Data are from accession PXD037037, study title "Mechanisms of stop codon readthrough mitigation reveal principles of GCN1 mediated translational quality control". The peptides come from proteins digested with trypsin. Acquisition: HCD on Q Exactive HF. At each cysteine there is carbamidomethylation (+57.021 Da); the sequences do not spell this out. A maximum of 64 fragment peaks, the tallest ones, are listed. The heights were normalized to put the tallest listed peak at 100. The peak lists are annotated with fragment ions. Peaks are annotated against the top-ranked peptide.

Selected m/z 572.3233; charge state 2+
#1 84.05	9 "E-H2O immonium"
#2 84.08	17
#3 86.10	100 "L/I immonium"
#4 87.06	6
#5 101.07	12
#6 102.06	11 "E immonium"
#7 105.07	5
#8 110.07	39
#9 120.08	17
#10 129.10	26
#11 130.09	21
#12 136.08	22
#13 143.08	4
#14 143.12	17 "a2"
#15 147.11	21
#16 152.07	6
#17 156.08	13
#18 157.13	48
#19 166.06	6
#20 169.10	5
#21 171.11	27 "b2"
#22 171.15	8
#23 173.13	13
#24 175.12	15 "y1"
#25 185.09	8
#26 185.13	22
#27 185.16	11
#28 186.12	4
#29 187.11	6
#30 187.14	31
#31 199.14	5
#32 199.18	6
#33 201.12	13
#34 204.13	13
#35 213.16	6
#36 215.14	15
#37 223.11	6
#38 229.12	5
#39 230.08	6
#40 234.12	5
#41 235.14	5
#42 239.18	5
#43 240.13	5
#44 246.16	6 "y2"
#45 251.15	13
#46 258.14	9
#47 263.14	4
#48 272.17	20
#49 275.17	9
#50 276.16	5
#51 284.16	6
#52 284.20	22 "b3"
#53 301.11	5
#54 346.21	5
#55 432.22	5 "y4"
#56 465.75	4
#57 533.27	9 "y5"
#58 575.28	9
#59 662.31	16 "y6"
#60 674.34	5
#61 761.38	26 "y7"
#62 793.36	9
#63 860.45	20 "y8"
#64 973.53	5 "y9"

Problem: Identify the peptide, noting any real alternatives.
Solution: VAIVVETGEAR (prob. 99%)